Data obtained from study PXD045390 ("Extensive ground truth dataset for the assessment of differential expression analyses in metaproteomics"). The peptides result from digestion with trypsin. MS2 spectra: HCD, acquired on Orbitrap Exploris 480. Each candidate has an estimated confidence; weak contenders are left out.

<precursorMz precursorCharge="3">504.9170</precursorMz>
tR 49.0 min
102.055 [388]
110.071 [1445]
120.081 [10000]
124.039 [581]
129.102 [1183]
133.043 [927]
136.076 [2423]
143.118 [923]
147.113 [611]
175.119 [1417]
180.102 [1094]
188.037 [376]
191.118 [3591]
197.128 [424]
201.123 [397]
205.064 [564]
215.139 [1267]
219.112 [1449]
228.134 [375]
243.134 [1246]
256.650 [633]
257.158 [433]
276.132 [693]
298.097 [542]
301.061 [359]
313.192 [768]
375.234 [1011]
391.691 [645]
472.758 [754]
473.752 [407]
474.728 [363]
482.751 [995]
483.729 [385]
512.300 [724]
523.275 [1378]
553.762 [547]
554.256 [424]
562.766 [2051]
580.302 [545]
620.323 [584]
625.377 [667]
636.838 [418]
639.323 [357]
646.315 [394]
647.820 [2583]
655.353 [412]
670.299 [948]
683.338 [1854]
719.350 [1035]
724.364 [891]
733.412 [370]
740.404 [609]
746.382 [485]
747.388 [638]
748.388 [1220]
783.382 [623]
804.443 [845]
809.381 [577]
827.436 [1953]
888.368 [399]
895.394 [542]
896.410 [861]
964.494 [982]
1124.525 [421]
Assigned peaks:
m/z 110.071: immonium H
m/z 120.081: immonium F
m/z 133.043: immonium C(cam)
m/z 175.119: y_1
m/z 191.118: a_2
m/z 201.123: internal TV
m/z 219.112: b_2
m/z 256.650: y_4++
m/z 257.158: y_2-NH3
m/z 276.132: b_3
m/z 298.097: internal C(+57.02)H
m/z 313.192: y_5++
m/z 375.234: y_3
m/z 482.751: y_8++
m/z 553.762: y_9-H2O++
m/z 554.256: y_9-NH3++
m/z 562.766: y_9++
m/z 625.377: y_5
m/z 647.820: y_11++
m/z 683.338: y_12++
m/z 740.404: y_6
m/z 827.436: y_7
m/z 888.368: b_8
m/z 964.494: y_8
m/z 1124.525: y_9
Ranked matches:
* FAGIC(+57.02)HSDIHTVR - 0.99
Modifications: carbamidomethylation on C5
Chemical formula: C65H101N21O19S
Theoretical neutral mass: 1511.7303 Da
Precursor error: -0.8 ppm
Share of listed intensity explained: 57%
Bonds covered: 11 of 12
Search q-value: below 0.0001
Precursor neutral mass: 1511.729 Da